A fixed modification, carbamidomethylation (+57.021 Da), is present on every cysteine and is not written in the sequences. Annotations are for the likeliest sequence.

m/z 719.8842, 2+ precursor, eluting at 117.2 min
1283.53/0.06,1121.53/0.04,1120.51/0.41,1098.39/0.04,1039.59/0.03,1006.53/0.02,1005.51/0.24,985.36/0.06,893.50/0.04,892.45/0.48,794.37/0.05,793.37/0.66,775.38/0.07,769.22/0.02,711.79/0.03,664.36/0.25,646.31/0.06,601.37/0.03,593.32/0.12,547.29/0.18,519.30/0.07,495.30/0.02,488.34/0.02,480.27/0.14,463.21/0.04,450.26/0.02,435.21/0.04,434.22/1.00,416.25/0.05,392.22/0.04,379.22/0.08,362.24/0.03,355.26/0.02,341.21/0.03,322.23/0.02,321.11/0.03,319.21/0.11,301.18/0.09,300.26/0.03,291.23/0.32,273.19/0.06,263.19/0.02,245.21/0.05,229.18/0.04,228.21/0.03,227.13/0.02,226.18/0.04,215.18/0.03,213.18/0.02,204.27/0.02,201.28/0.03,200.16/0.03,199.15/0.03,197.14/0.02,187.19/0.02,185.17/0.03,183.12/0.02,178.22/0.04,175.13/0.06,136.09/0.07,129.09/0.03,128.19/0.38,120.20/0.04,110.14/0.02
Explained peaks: 175.13 is y1 | 379.22 is y3 | 480.27 is y4 | 593.32 is y5 | 664.36 is y6 | 793.37 is y7 | 892.45 is y8 | 1005.51 is y9 | 1120.51 is y10 | 319.21 is b2 | 434.22 is b3 | 547.29 is b4 | 362.24 is y3-NH3 | 463.21 is y4-NH3 | 301.18 is b2-H2O | 416.25 is b3-H2O | 128.19 is a1 | 291.23 is a2 | 519.30 is a4 | 120.20 is imm F | 136.09 is imm Y | 435.21 is b3 13C | 794.37 is y7 13C | 893.50 is y8 13C | 1006.53 is y9 13C | 1121.53 is y10 13C
Interpretation: [+42.0106]-IYDLVEAITGFR
Confidence: highly likely
PTMs: acetylation on the N-terminus | Matched intensity: 80% | Observed mass: 1437.754 Da

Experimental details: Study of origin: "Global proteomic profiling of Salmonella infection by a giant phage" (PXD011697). This one is from Salmonella phage SPN3US. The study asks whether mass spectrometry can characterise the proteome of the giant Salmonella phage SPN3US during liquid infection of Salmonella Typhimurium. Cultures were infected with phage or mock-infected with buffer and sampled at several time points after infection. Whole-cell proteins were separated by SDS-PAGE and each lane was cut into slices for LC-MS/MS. Sample conditions: material: cells; medium: M9CA medium with glucose. Protein cleavage by trypsin. The instrument used was Orbitrap Fusion Lumos. Fragment tolerance: 0.5 m/z.